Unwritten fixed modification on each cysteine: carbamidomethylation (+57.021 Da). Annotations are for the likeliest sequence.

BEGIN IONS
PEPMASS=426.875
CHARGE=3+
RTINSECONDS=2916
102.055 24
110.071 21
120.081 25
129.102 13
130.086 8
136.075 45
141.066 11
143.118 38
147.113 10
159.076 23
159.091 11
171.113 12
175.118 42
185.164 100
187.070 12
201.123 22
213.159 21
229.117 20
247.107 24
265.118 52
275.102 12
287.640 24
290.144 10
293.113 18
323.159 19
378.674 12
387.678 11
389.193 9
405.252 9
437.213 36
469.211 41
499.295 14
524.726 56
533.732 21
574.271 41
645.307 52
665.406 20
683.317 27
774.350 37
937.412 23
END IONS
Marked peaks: 102.055 -> imm. E; 110.071 -> imm. H; 120.081 -> imm. F; 136.075 -> imm. Y; 175.118 -> y1; 185.164 -> a2; 201.123 -> int. VE-CO; 213.159 -> b2; 229.117 -> int. VE; 265.118 -> int. EY-CO; 275.102 -> int. EY-H2O; 287.640 -> y4 2+; 290.144 -> y2; 293.113 -> int. EY; 323.159 -> y5 2+; 378.674 -> y6-H2O 2+; 387.678 -> y6 2+; 437.213 -> y3; 469.211 -> y7 2+; 524.726 -> y8-H2O 2+; 533.732 -> y8 2+; 574.271 -> y4; 645.307 -> y5; 774.350 -> y6; 937.412 -> y7
Proposed sequence: LVEYEAHFDR
Match confidence: 99%
Formula: C58H83N15O18
Monoisotopic mass: 1277.6041 Da
Backbone bonds with an ion: 8 of 9
Protein: Oxidoreductase (Mp_4g17890, A0AAF6BB03)
Residues: 145-154
Species: Marchantia polymorpha
Neutral mass: 1277.603 Da

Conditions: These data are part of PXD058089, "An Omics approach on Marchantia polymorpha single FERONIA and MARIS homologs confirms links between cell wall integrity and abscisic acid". The sample under study is from Marchantia polymorpha. Conditions of this sample: run type: fraction series; material: thallus with rhizoids; pooled conditions: Tak-1, Tak-2, Mpfer-1, Mpmri-1; extract: strong cation exchange fractionation; fraction: SCX fraction 8. Enzyme: trypsin. Fragmentation was carried out by HCD, with Q Exactive Plus as the instrument.